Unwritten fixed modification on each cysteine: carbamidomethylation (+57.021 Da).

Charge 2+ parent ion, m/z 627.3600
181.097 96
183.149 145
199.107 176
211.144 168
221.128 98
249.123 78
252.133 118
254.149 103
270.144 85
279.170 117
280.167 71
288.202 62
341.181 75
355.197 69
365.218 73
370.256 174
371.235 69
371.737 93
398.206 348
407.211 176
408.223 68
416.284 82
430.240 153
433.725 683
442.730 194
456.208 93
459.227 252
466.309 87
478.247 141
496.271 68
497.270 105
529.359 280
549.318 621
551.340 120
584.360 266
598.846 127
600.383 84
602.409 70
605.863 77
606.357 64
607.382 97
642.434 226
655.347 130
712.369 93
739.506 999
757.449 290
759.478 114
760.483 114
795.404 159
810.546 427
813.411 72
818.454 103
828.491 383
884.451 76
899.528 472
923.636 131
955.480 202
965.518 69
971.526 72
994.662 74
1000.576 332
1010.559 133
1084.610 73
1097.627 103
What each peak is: 288.202 [y2], 642.434 [y5], 757.449 [y6], 828.491 [y7], 899.528 [y8], 1000.576 [y9], 1097.627 [y10], 549.318 [y10^2+], 254.149 [b2], 355.197 [b3], 497.270 [b5], 408.223 [b4-H2O], 252.133 [internal PTA-H2O], 270.144 [internal PTA], 341.181 [internal PTAA], 456.208 [internal PTAAD]
Peptide call: [Carbamyl]-LPTAADLLQIR (very likely)
Monoisotopic mass: 1252.7139 Da
Mass error: -6.8 ppm
Explained intensity: 29%
Precursor neutral mass: 1252.705 Da

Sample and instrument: Source species: Homo sapiens. Proteins were proteolysed with trypsin. These are HCD spectra.